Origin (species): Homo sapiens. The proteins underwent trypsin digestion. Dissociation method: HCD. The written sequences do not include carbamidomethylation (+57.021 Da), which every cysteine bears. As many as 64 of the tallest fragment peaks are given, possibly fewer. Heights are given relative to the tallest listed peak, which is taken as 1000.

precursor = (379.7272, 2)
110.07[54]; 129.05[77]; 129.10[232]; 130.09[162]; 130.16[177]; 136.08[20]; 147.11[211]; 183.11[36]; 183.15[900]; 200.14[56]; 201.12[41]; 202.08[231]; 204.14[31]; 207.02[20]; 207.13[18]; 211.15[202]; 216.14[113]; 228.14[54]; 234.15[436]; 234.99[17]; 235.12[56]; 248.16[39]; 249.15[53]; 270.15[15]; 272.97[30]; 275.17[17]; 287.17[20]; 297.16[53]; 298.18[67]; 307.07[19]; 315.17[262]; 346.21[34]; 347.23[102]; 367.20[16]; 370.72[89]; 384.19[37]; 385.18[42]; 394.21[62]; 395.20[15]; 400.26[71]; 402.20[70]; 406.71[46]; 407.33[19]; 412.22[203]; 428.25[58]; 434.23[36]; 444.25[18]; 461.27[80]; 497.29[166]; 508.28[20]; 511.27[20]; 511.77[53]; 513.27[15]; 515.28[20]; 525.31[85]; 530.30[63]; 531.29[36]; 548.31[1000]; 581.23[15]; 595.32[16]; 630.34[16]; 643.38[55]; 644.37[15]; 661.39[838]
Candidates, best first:
#1 PLSNISK (0.99)
Modifications: none | Calculated mass: 757.4334 Da | Error: +8.5 ppm | Matched intensity: 82% | From protein: G2 and S phase-expressed protein 1 (GTSE1, Q9NYZ3) | Species: Homo sapiens | Precursor neutral mass: 757.440 Da | Order not shown by the fragments: none
Fragment assignments: 129.10 is y1-H2O, 130.09 is y1-NH3, 147.11 is y1, 183.11 is int LS-H2O, 183.15 is a2, 200.14 is int NI-CO, 201.12 is int LS, 202.08 is int SN, 211.15 is b2, 216.14 is y2-H2O, 228.14 is int NI, 234.15 is y2, 297.16 is int LSN-H2O, 298.18 is b3, 315.17 is int LSN, 347.23 is y3, 370.72 is precursor-H2O++, 394.21 is b4-H2O, 395.20 is b4-NH3, 402.20 is int SNIS, 412.22 is b4, 428.25 is int LSNI, 444.25 is y4-NH3, 461.27 is y4, 508.28 is b5-NH3, 525.31 is b5, 530.30 is y5-H2O, 548.31 is y5, 595.32 is b6-NH3, 643.38 is y6-H2O, 644.37 is y6-NH3, 661.39 is y6